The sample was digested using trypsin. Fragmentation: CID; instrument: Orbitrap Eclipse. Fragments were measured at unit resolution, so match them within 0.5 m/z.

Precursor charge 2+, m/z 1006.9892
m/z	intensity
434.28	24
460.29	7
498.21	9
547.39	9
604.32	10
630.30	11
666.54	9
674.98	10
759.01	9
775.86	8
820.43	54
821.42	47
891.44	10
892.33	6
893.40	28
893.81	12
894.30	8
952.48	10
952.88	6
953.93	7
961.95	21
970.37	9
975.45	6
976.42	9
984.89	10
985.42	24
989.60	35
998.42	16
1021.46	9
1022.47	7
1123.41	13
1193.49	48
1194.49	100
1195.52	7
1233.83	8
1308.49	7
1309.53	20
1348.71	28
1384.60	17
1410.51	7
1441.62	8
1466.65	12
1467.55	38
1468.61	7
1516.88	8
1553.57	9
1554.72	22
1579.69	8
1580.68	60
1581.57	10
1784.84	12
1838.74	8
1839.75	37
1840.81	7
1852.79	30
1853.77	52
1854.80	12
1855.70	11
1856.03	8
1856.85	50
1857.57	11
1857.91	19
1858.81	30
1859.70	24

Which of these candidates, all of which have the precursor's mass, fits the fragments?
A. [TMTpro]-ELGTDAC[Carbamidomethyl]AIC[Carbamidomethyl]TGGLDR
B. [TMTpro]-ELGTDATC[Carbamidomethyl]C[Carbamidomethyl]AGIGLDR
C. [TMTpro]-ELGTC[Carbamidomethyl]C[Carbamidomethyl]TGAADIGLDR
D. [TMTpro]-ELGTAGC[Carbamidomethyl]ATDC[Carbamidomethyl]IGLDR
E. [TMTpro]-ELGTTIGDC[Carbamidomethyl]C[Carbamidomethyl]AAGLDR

B fits best. Match counts for b and y ions: 12 for A, 14 for B, 10 for C, 9 for D and 10 for E.

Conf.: 0.99
Peak annotations: 434.28 b1, 460.29 y4, 547.39 b2, 604.32 b3, 630.30 y6, 820.43 b5, 891.44 b6, 892.33 b6 13C, 975.45 b7-NH3, 1021.46 y9, 1022.47 y9 13C, 1193.49 y11, 1308.49 y12, 1466.65 y14, 1553.57 b12, 1579.69 y15, 1838.74 b15